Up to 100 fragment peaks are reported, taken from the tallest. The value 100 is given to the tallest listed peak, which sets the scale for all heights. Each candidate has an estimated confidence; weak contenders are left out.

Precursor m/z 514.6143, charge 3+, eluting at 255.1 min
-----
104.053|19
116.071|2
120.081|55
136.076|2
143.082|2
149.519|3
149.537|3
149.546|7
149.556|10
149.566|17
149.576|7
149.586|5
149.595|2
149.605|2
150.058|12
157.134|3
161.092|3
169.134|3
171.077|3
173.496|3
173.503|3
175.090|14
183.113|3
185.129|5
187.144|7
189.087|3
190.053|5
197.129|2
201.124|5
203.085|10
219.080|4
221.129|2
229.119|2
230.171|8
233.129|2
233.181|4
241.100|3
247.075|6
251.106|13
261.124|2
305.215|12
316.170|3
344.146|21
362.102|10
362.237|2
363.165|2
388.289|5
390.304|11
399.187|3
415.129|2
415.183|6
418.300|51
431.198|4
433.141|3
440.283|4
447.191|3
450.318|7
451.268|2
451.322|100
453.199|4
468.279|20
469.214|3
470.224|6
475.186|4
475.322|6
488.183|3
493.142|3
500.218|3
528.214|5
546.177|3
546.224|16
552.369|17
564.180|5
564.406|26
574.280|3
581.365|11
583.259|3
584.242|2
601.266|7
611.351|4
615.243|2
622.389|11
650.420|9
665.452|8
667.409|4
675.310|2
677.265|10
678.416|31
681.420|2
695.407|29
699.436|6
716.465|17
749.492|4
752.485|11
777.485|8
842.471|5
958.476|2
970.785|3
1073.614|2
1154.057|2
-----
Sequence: MALDDMISTLK[+304.2071] [99%]
Calculated monoisotopic mass: 1540.8165 Da | Bond coverage: 9 of 10 | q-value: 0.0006 | Source protein: T-complex protein 1 subunit gamma (Cct3, P80318) | Observed mass: 1540.821 Da | Order not shown by the fragments: M1-A2
Peak labels:
451.322 → y1
564.406 → y2
665.452 → y3
752.485 → y4
203.085 → b2
316.170 → b3
431.198 → b4
546.224 → b5
677.265 → b6
528.214 → b5-H2O
175.090 → a2
344.146 → int. LDD
362.102 → int. DDM
415.183 → int. ALDD
447.191 → int. DMIS
475.186 → int. LDDM
104.053 → imm. M
305.215 → intact tag

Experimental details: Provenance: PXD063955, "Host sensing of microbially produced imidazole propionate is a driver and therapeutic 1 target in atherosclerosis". Species: Mus musculus. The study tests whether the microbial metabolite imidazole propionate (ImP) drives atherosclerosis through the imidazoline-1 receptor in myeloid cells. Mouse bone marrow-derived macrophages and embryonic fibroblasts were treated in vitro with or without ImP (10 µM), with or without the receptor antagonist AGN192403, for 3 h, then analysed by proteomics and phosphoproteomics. The proteins were cleaved with trypsin. Measured on Orbitrap Fusion (HCD).